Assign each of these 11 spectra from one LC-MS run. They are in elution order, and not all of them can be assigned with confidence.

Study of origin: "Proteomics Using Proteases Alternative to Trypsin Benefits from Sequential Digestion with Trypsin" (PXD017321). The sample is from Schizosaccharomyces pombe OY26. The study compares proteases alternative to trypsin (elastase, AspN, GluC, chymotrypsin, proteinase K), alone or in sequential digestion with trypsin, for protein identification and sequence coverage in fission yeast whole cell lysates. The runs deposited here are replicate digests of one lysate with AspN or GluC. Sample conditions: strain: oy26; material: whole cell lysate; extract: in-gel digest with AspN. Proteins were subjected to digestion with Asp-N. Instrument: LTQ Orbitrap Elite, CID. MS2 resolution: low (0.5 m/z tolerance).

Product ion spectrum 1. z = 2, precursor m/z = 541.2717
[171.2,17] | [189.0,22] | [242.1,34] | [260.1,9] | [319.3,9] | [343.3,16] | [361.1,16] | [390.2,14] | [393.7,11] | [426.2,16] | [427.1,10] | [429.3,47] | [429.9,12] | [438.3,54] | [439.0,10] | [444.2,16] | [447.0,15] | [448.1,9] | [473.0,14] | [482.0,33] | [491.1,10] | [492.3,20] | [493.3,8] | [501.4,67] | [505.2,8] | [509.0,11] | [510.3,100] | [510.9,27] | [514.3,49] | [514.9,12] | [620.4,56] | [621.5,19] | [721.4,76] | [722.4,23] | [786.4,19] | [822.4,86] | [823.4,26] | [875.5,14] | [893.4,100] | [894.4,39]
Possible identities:
- TSATTTEATAK 0.99
Species: Schizosaccharomyces pombe
Measured neutral mass: 1080.529 Da
Residues the ladder does not order: T1-S2, T6-E7, A8-K11
What each peak is:
390.2: y4
620.4: y6
721.4: y7
822.4: y8
893.4: y9
189.0: b2
260.1: b3
361.1: b4
875.5: y9-H2O
242.1: b3-H2O
444.2: b5-H2O
621.5: y6 13C
722.4: y7 13C
823.4: y8 13C
894.4: y9 13C

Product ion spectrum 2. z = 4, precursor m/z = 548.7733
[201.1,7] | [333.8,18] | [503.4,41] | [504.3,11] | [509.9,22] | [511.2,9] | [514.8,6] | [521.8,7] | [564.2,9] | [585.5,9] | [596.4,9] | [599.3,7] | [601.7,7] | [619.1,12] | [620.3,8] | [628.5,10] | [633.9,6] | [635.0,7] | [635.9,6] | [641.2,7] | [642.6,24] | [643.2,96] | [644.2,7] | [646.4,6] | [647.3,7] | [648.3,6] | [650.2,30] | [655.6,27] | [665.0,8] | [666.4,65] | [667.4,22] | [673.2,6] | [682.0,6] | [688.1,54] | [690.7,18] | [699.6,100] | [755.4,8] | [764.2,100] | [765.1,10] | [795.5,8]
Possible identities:
- DIGKEETREPEIEYGKDAL 0.90
Species: Schizosaccharomyces pombe
Measured neutral mass: 2191.064 Da
Residues the ladder does not order: D1-I2, G3-E11, G15-A18
What each peak is:
503.4: y5
666.4: y6
333.8: y6 2+
795.5: y7
655.6: y17 3+
643.2: b11 2+
699.6: b12 2+
764.2: b13 2+
509.9: b13 3+
564.2: b14 3+
688.1: b18 3+
633.9: b11-H2O 2+
201.1: a2
504.3: y5 13C
667.4: y6 13C

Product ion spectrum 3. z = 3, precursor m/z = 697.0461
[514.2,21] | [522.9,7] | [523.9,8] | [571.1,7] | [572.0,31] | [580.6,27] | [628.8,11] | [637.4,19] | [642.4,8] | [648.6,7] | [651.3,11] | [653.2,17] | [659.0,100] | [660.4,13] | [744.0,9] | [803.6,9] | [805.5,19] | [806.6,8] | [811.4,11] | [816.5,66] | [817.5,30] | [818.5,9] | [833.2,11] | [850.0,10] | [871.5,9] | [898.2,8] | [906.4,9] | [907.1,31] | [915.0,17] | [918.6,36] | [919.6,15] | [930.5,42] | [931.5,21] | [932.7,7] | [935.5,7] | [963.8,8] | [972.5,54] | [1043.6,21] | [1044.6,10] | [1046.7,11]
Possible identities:
- DIRGSLYLKLNPDRVAMQ 0.99
Species: Schizosaccharomyces pombe
Measured neutral mass: 2088.116 Da
Residues the ladder does not order: I2-L6, P12-M17
What each peak is:
816.5: y7
930.5: y8
1043.6: y9
659.0: y17 3+
642.4: b6
805.5: b7
918.6: b8
1046.7: b9
523.9: b9 2+
580.6: b10 2+
637.4: b11 2+
972.5: b17 2+
648.6: b17 3+
806.6: b7 13C
817.5: y7 13C
919.6: b8 13C
931.5: y8 13C
1044.6: y9 13C

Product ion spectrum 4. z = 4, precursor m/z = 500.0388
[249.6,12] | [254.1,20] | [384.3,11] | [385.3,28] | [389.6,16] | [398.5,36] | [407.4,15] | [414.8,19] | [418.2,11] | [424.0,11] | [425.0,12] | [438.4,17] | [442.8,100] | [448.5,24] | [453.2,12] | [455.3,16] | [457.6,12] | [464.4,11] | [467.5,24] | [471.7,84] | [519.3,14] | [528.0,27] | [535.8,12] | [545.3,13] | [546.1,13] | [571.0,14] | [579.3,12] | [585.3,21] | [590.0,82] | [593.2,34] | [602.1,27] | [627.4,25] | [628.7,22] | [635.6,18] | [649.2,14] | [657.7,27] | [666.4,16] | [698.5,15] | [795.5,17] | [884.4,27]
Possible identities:
- DDWKRIFKLPAEPRLL 0.99
Species: Schizosaccharomyces pombe
Measured neutral mass: 1996.126 Da
Residues the ladder does not order: W3-R5, I6-F7, E12-L16
What each peak is:
627.4: y5
698.5: y6
795.5: y7
398.5: y7 2+
455.3: y8 2+
519.3: y9 2+
649.2: y11 2+
884.4: y14 2+
590.0: y14 3+
602.1: b9 2+
384.3: y3-NH3
545.3: b4 or b8 2+
593.2: b9-H2O 2+ or b9-NH3 2+

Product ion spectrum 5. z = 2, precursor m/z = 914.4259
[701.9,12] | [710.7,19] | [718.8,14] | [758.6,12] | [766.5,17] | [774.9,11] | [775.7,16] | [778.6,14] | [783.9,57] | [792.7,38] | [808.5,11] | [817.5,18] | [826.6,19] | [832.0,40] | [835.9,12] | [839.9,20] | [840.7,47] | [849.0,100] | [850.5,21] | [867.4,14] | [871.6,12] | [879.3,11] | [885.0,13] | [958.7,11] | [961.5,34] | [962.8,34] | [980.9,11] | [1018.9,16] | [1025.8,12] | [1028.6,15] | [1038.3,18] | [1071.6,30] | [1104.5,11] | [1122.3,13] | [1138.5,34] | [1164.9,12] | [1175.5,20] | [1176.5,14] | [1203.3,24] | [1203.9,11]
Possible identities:
- DANGNSNQRAFNM(ox)FIL 0.90
Species: Schizosaccharomyces pombe
Measured neutral mass: 1826.837 Da
Residues the ladder does not order: D1-R9, N12-F14
What each peak is:
871.6: y7
1028.6: b10
1175.5: b11
792.7: b14 2+
849.0: b15 2+
1176.5: b11 13C

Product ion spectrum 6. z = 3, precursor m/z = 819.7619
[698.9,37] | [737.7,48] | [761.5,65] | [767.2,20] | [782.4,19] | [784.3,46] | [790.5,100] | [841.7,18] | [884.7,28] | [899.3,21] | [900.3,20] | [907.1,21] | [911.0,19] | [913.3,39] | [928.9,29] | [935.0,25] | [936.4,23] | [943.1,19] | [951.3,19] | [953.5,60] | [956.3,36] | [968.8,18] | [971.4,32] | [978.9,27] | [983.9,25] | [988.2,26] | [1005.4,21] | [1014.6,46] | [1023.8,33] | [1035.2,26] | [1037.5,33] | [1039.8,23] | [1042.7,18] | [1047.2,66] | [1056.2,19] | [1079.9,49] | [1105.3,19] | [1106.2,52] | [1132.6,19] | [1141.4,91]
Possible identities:
- DAILAEEEVASTQPKQITSVVASA 0.60
Measured neutral mass: 2456.264 Da
What each peak is:
1079.9: y21 2+
1056.2: b20 2+
1141.4: b22 2+

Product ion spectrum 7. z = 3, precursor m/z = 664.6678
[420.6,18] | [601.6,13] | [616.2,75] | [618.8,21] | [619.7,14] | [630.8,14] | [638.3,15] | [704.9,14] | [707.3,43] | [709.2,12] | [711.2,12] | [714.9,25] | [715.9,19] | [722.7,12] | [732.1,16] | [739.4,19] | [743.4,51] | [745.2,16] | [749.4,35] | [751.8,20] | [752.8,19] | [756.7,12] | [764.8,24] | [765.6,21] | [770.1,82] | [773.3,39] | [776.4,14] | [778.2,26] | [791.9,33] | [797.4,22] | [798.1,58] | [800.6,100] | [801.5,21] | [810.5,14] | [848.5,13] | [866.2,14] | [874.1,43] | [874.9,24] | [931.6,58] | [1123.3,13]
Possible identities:
- DQIETLC(cam)QERALAAFNL 0.90
Species: Schizosaccharomyces pombe
Measured neutral mass: 1990.982 Da
Residues the ladder does not order: D1-A13, N16-L17
What each peak is:
764.8: b13 2+
800.6: b14 2+
874.1: b15 2+

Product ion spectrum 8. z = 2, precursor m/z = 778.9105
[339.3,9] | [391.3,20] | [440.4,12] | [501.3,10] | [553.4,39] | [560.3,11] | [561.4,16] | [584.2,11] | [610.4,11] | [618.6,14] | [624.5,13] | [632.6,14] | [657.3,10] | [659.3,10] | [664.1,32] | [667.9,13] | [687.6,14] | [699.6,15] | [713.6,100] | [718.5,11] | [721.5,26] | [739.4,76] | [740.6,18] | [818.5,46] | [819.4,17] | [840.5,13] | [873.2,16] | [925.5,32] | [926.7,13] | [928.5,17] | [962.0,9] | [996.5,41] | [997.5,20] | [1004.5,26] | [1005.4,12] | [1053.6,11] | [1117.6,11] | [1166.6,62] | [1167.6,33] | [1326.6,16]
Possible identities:
- DPKVLGEWAGLC(cam)VL 0.99
Species: Schizosaccharomyces pombe
Measured neutral mass: 1555.806 Da
Residues the ladder does not order: D1-V4
What each peak is:
391.3: y3
561.4: y5
818.5: y7
1004.5: y9
1117.6: y10
440.4: b4
553.4: b5
610.4: b6
739.4: b7
925.5: b8
996.5: b9
1053.6: b10
1166.6: b11
1326.6: b12
713.6: b13 2+
664.1: b12 2+ or y12-H2O 2+
721.5: b7-H2O or y13 2+
740.6: b7 13C
819.4: y7 13C
926.7: b8 13C
997.5: b9 13C
1005.4: y9 13C
1167.6: b11 13C

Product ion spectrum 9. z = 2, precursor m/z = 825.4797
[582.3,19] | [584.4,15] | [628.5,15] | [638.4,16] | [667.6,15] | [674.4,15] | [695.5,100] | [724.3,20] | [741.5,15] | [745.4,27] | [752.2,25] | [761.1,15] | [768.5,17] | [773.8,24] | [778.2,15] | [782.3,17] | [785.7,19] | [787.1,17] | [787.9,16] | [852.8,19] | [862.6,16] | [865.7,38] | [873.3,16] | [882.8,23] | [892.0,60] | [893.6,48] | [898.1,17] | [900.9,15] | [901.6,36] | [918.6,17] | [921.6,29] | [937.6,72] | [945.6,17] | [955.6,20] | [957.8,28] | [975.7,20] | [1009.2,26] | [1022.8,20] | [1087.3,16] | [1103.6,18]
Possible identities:
- (ac)-SLGGPQIPVIVLKEGT 0.90
Species: Schizosaccharomyces pombe
Measured neutral mass: 1648.945 Da
Residues the ladder does not order: L2-Q6, P8-V11, L12-T16
What each peak is:
955.6: y9
761.1: y15 2+
582.3: b6
695.5: b7
1103.6: b11
741.5: y7-H2O

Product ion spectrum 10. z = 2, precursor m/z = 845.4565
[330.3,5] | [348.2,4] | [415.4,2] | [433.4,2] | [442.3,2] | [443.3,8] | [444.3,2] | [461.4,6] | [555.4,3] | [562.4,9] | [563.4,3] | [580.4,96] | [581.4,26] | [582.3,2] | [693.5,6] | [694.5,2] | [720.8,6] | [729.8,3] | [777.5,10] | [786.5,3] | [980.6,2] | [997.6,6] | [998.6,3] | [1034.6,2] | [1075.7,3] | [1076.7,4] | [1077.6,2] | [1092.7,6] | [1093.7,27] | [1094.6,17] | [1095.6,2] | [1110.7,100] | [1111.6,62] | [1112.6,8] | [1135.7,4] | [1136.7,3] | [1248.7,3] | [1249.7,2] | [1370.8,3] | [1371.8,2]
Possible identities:
- DLNVLTNNLIPYSLT 0.90
Species: Schizosaccharomyces pombe
Measured neutral mass: 1688.898 Da
Residues the ladder does not order: D1-V4, N7-L9, P11-Y12, S13-T15
What each peak is:
580.4: y5
693.5: y6
1034.6: y9
1135.7: y10
1248.7: y11
442.3: b4
555.4: b5
997.6: b9
1110.7: b10
1370.8: b12
562.4: y5-H2O
980.6: b9-NH3
1092.7: b10-H2O
1093.7: b10-NH3
563.4: y5-H2O 13C
581.4: y5 13C
694.5: y6 13C
998.6: b9 13C
1094.6: b10-NH3 13C
1111.6: b10 13C
1136.7: y10 13C
1249.7: y11 13C
1371.8: b12 13C

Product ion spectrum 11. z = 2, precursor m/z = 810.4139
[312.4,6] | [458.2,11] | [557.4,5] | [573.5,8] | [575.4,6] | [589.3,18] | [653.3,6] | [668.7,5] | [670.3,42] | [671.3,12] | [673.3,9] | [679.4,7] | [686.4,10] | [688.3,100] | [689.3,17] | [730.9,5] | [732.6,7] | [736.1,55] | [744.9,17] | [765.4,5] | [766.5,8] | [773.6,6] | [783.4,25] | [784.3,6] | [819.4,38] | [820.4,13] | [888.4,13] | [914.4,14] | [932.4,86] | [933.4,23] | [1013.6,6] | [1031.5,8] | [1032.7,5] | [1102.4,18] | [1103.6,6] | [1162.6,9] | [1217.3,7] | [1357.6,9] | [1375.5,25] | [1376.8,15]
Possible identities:
- DTLQMVISDVDGTLL 0.99
Species: Schizosaccharomyces pombe
Measured neutral mass: 1618.813 Da
Residues the ladder does not order: D1-Q4, D9-V10, D11-T13
What each peak is:
819.4: y8
932.4: y9
1031.5: y10
1162.6: y11
458.2: b4
589.3: b5
688.3: b6
888.4: b8
1102.4: b10
1375.5: b13
914.4: y9-H2O
1013.6: y10-H2O
670.3: b6-H2O
783.4: b7-H2O
1357.6: b13-H2O
689.3: b6 13C
820.4: y8 13C
933.4: y9 13C
1032.7: y10 13C